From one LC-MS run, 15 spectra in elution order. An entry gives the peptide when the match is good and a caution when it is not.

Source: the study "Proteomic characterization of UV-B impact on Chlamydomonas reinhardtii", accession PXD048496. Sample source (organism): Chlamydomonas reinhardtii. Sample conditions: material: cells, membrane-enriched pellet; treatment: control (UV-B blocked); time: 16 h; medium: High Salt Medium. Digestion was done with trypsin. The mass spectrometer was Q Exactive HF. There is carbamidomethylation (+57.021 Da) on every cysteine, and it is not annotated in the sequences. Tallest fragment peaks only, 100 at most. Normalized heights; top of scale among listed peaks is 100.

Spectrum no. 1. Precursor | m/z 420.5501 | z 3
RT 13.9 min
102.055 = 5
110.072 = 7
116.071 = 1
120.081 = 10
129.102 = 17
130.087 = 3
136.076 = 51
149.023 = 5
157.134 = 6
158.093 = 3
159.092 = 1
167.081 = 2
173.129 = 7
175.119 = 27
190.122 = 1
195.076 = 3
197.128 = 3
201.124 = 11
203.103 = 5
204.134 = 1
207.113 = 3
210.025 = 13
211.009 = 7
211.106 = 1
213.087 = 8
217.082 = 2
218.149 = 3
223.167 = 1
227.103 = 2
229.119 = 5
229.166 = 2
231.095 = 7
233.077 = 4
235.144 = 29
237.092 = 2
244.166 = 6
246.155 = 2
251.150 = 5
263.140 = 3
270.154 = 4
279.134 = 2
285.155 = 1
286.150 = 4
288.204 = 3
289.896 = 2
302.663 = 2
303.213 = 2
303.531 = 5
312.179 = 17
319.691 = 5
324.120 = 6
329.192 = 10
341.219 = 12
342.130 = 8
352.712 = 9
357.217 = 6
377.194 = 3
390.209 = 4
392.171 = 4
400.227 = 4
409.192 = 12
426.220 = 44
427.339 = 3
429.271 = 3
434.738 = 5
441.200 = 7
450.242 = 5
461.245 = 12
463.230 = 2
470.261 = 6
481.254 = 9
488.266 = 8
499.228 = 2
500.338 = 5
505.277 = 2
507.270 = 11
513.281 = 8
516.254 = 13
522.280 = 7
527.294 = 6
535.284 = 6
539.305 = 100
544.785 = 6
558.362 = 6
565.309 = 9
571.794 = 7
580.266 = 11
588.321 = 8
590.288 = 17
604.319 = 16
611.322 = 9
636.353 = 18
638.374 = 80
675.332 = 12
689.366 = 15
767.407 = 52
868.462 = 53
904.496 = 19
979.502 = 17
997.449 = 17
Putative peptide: YVETEVLNHR
Confidence: 0.99
Not ruled out: none in contention
Molecular formula: C55H86N16O18 | Calculated monoisotopic mass: 1258.6306 Da | Precursor neutral mass: 1258.628 Da
Marked peaks:
- 175.119: y1
- 312.179: y2
- 426.220: y3
- 539.305: y4
- 270.154: y4 2+
- 638.374: y5
- 319.691: y5 2+
- 767.407: y6
- 868.462: y7
- 434.738: y7 2+
- 263.140: b2
- 158.093: y1-NH3
- 409.192: y3-NH3
- 522.280: y4-NH3
- 979.502: y8-H2O
- 235.144: a2
- 201.124: int VE-CO
- 203.103: int ET-CO
- 211.106: int VE-H2O
- 213.087: int ET-H2O
- 229.119: int VE
- 231.095: int ET
- 102.055: immonium E
- 110.072: immonium H
- 136.076: immonium Y

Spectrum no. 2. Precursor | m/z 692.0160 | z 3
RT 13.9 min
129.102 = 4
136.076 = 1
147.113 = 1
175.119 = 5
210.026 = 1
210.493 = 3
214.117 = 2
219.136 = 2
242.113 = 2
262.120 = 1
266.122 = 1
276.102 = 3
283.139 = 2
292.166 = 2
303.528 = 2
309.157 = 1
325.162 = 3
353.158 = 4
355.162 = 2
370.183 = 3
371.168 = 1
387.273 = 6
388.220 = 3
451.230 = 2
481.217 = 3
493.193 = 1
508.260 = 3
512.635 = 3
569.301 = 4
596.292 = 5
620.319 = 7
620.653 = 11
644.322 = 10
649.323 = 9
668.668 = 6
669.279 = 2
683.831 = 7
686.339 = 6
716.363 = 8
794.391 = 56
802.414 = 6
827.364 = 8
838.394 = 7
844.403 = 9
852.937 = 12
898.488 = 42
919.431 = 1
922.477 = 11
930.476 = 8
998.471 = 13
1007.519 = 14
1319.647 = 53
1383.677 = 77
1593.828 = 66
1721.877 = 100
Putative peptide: AGSHQYSIREDEAKDLVR
Confidence: 0.90
Not ruled out: none in contention
Molecular formula: C87H140N28O31 | Calculated monoisotopic mass: 2073.0239 Da | Precursor neutral mass: 2073.026 Da
Marked peaks:
- 175.119: y1
- 387.273: y3
- 1593.828: y13
- 1721.877: y14
- 620.319: y15 3+
- 353.158: b4
- 481.217: b5
- 844.403: b8
- 852.937: y14-NH3 2+
- 827.364: b8-NH3
- 325.162: a4
- 686.339: p-NH3 3+
- 136.076: immonium Y
- 620.653: y15 3+ 13C

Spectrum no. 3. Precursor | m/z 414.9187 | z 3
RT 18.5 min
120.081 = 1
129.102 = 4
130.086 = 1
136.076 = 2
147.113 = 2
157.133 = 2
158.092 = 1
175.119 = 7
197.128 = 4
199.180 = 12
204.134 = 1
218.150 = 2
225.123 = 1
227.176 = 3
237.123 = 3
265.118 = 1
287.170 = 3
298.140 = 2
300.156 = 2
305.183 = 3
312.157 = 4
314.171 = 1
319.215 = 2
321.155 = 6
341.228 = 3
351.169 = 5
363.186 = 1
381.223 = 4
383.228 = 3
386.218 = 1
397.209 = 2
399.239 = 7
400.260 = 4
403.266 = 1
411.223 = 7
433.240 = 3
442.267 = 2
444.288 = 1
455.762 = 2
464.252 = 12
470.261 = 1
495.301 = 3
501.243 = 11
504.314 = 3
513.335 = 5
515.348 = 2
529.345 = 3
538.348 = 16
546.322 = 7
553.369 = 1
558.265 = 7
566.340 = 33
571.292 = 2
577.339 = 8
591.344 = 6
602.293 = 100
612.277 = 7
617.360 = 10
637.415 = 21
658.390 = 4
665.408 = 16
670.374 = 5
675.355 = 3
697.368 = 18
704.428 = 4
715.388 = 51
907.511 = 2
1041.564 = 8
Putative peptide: LKAELAALQSAK
Confidence: 0.90
Not ruled out: none in contention
Molecular formula: C55H99N15O17 | Calculated monoisotopic mass: 1241.7343 Da | Precursor neutral mass: 1241.734 Da
Marked peaks:
- 147.113: y1
- 218.150: y2
- 305.183: y3
- 433.240: y4
- 546.322: y5
- 617.360: y6
- 442.267: b4
- 129.102: y1-H2O
- 130.086: y1-NH3
- 287.170: y3-H2O
Apparently also in the isolation window: ALRPGAVILM[+15.9949]GK/3 at m/z 414.58, with y2 204.134, b3 341.228, y3 351.169, y4 464.252, b5 495.301, b6 566.340, y5 577.339, b7 665.408

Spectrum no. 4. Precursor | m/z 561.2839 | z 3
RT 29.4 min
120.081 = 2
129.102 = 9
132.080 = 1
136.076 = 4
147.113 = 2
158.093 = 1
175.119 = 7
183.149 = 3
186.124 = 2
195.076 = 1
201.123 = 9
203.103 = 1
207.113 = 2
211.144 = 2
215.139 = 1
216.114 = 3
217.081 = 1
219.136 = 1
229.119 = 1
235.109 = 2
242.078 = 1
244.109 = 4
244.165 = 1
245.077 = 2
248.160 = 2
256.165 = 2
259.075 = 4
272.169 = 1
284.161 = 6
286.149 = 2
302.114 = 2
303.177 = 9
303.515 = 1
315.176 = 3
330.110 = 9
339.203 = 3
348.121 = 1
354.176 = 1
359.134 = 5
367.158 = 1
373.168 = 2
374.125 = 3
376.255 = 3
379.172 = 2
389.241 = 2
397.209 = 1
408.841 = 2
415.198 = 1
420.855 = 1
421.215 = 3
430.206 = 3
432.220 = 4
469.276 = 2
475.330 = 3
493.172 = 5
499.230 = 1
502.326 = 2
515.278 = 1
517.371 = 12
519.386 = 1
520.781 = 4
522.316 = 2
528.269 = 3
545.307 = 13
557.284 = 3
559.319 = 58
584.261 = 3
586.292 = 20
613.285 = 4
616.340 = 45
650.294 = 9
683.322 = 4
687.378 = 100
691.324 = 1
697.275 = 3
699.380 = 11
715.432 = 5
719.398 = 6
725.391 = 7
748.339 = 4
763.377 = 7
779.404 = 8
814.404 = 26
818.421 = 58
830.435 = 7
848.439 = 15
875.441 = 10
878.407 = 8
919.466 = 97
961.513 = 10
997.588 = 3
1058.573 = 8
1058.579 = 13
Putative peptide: EM[+15.9949]AYIPLEDEVKTK
Confidence: 0.90
Not ruled out: none in contention
Molecular formula: C74H120N16O26S | Calculated monoisotopic mass: 1680.8280 Da | Precursor neutral mass: 1680.830 Da
Marked peaks:
- 147.113: y1
- 248.160: y2
- 376.255: y3
- 475.330: y4
- 719.398: y6
- 848.439: y7
- 961.513: y8
- 1058.573: y9
- 348.121: b3
- 129.102: y1-H2O
- 830.435: y7-H2O
- 520.781: y9-H2O 2+
- 259.075: b2-H2O
- 330.110: b3-H2O
- 493.172: b4-H2O
- 136.076: immonium Y

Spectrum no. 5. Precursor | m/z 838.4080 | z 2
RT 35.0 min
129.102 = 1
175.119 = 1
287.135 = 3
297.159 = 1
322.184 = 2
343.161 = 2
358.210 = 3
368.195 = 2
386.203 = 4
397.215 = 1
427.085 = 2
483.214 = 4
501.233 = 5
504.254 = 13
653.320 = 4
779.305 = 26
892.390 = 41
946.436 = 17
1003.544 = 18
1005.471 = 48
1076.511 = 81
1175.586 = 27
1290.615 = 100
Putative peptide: TGAGVDVALICDGSGAGR
Confidence: 0.99
Not ruled out: none in contention
Molecular formula: C67H114N22O26S | Calculated monoisotopic mass: 1674.7995 Da | Precursor neutral mass: 1674.801 Da
Marked peaks:
- 175.119: y1
- 504.254: y6
- 779.305: y8
- 892.390: y9
- 1005.471: y10
- 1076.511: y11
- 1175.586: y12
- 1290.615: y13
- 287.135: b4
- 386.203: b5
- 501.233: b6
- 368.195: b5-H2O
- 483.214: b6-H2O
- 653.320: b8-H2O
- 358.210: a5
- 343.161: int AGVD

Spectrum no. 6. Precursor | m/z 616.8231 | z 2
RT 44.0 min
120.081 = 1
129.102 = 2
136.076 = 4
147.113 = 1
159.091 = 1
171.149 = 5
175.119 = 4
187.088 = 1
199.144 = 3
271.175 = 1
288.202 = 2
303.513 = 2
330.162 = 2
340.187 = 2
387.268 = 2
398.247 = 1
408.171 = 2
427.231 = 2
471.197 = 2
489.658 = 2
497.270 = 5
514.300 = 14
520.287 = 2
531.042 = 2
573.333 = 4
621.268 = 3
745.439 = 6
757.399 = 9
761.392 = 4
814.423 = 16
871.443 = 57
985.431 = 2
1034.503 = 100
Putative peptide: VVYGGGWPEIR
Confidence: 0.99
Not ruled out: none in contention
Molecular formula: C58H85N15O15 | Calculated monoisotopic mass: 1231.6350 Da | Precursor neutral mass: 1231.632 Da
Marked peaks:
- 175.119: y1
- 288.202: y2
- 514.300: y4
- 757.399: y6
- 814.423: y7
- 871.443: y8
- 1034.503: y9
- 199.144: b2
- 271.175: y2-NH3
- 497.270: y4-NH3
- 171.149: a2
- 340.187: int PEI
- 136.076: immonium Y
- 159.091: immonium W

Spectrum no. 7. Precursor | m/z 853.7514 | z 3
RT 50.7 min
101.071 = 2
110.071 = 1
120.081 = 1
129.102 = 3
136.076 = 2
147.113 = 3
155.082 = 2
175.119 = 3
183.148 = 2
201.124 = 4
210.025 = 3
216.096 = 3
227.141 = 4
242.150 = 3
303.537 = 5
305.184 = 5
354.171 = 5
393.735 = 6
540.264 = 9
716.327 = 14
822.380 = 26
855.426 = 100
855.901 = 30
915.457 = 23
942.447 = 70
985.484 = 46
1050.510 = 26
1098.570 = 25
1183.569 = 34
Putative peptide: [+42.0106]-ALSQKEQDIQM[+15.9949]MLAAQCHLGTK
Confidence: 0.65
Not ruled out: [+42.0106]-ALSQKEQDIQMM[+15.9949]LAAQCHLGTK (prob. 0.25)
Precursor neutral mass: 2558.232 Da
Marked peaks (top candidate):
- 147.113: y1
- 305.184: y3
- 985.484: y9
- 1098.570: y10
- 227.141: b2
- 942.447: b8
- 129.102: y1-H2O
- 201.124: y4-NH3 2+
- 1050.510: y18-H2O 2+
- 101.071: immonium Q
- 110.071: immonium H

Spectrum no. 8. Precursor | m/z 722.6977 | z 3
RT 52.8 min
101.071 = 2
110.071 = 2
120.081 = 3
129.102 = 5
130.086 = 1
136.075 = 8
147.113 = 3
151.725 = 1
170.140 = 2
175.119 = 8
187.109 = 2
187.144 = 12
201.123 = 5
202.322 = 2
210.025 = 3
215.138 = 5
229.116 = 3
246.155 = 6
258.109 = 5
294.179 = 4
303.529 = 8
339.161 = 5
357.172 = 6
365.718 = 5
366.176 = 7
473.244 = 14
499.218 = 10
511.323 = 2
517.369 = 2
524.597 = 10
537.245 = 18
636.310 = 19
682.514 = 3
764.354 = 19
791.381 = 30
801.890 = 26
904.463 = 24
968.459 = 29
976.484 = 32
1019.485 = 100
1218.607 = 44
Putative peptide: TIQLEYAEAKDCLQQSLR
Confidence: 0.90
Not ruled out: none in contention
Molecular formula: C92H152N26O32S | Calculated monoisotopic mass: 2165.0787 Da | Precursor neutral mass: 2165.071 Da
Marked peaks:
- 175.119: y1
- 904.463: y7
- 1218.607: y10
- 791.381: y13 2+
- 976.484: y16 2+
- 215.138: b2
- 1019.485: b9
- 187.144: a2
- 201.123: int SL
- 101.071: immonium Q
- 136.075: immonium Y

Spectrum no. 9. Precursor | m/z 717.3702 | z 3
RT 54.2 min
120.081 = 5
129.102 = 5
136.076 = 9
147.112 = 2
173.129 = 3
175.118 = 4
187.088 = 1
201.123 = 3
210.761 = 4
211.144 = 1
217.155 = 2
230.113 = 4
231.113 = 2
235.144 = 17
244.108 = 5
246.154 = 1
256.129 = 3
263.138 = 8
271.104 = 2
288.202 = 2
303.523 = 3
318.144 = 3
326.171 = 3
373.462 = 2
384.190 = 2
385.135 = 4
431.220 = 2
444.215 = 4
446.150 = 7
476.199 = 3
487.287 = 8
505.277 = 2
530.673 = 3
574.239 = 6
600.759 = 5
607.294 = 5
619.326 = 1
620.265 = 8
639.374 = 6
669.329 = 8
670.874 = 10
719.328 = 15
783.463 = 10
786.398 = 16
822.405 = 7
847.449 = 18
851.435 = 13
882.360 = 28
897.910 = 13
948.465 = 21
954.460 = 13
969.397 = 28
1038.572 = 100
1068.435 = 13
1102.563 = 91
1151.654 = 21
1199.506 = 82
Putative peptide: YVVSGDDAKLPASPM[+15.9949]AIMLR
Confidence: 0.50
Not ruled out: YVVSGDDAKLPASPMAIM[+15.9949]LR (prob. 0.35)
Precursor neutral mass: 2149.089 Da
Marked peaks (top candidate):
- 175.118: y1
- 288.202: y2
- 847.449: y7
- 1102.563: y10
- 851.435: y16 2+
- 263.138: b2
- 1038.572: y10-CH4SO
- 1151.654: y11-CH4SO
- 235.144: a2
- 256.129: int PAS
- 136.076: immonium Y

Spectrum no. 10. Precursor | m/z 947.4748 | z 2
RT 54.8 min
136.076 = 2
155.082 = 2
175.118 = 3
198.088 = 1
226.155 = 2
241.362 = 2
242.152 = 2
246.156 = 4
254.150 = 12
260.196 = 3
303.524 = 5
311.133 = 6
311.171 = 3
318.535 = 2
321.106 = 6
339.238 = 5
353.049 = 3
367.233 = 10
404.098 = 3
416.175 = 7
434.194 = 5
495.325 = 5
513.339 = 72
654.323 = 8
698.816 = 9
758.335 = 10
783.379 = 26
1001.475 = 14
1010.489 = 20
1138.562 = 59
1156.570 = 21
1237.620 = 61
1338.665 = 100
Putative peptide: EAQNLTVQQVEFFNAR
Confidence: 0.90
Not ruled out: none in contention
Molecular formula: C83H128N24O27 | Calculated monoisotopic mass: 1892.9381 Da | Precursor neutral mass: 1892.935 Da
Marked peaks:
- 175.118: y1
- 246.156: y2
- 783.379: y6
- 1010.489: y8
- 1138.562: y9
- 1237.620: y10
- 1338.665: y11
- 311.133: b3-H2O

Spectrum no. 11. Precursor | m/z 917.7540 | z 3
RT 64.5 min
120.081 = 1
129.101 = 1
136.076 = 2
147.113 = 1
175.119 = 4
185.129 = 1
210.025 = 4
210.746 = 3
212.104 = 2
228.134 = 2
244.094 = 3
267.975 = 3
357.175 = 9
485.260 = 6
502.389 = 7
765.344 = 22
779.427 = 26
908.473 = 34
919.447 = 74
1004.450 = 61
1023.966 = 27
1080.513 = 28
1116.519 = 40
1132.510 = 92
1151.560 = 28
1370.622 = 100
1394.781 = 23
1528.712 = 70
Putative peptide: TSNM[+15.9949]AALEEFISATHQANLQACGDR
Confidence: 0.90
Not ruled out: none in contention
Molecular formula: C112H179N35O42S2 | Calculated monoisotopic mass: 2750.2388 Da | Precursor neutral mass: 2750.240 Da
Marked peaks:
- 175.119: y1
- 1004.450: y9
- 1132.510: y10
- 1370.622: y12
- 1528.712: y14
- 1023.966: y18 2+
- 1080.513: y19 2+
- 1151.560: y21 2+
- 185.129: int AL
- 228.134: int NL
- 120.081: immonium F

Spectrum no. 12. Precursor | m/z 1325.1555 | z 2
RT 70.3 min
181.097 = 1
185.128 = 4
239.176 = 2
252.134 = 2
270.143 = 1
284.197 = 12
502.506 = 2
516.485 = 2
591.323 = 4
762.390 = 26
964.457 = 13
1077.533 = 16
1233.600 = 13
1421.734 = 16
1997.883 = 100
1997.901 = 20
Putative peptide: ALVVPTAPGDCFSTGVISDGNPYGVR
Confidence: 0.90
Not ruled out: none in contention
Molecular formula: C116H181N31O38S | Calculated monoisotopic mass: 2648.2905 Da | Precursor neutral mass: 2648.296 Da
Marked peaks:
- 591.323: y5
- 762.390: y7
- 964.457: y9
- 1077.533: y10
- 1997.901: y19
- 185.128: b2
- 284.197: b3
- 252.134: int PTA-H2O
- 270.143: int PTA

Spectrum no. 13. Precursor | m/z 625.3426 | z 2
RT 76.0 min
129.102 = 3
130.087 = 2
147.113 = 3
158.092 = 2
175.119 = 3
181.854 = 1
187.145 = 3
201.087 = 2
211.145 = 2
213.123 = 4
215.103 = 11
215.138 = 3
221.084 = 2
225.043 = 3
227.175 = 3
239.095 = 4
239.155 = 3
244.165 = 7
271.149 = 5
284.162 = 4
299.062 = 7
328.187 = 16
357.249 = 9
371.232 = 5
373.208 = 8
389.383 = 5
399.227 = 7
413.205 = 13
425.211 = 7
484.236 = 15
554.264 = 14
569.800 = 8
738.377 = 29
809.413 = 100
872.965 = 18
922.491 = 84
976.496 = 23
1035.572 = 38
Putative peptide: DVLLALAESYR
Confidence: 0.99
Not ruled out: none in contention
Molecular formula: C56H92N14O18 | Calculated monoisotopic mass: 1248.6714 Da | Precursor neutral mass: 1248.671 Da
Marked peaks:
- 175.119: y1
- 425.211: y3
- 554.264: y4
- 738.377: y6
- 809.413: y7
- 922.491: y8
- 1035.572: y9
- 215.103: b2
- 328.187: b3
- 158.092: y1-NH3
- 201.087: int AE
- 227.175: int LL

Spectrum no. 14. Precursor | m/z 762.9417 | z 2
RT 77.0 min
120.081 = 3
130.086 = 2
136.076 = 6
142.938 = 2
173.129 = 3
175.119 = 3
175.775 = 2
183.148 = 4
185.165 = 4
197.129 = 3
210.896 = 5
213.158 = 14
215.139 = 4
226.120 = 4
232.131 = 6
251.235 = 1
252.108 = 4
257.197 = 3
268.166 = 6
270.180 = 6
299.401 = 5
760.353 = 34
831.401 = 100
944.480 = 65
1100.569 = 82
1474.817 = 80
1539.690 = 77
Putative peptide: VLVLGVLAGEAEAAGR
Confidence: 0.90
Not ruled out: none in contention
Molecular formula: C67H117N19O21 | Calculated monoisotopic mass: 1523.8671 Da | Precursor neutral mass: 1523.869 Da
Marked peaks:
- 175.119: y1
- 760.353: y8
- 831.401: y9
- 944.480: y10
- 1100.569: y12
- 213.158: b2
- 185.165: a2
- 270.180: int VLG

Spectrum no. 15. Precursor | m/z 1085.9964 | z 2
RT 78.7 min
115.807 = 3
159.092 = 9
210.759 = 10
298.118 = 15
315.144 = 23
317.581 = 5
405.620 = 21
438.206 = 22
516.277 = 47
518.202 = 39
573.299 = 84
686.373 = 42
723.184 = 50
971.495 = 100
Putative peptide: QGYWQFNM[+15.9949]EGLDLGPGSQK
Confidence: 0.60
Not ruled out: something unlisted (prob. 0.40)
Precursor neutral mass: 2169.978 Da
Marked peaks:
- 516.277: y5
- 573.299: y6
- 686.373: y7
- 518.202: b4-NH3
- 315.144: int WQ
- 159.092: immonium W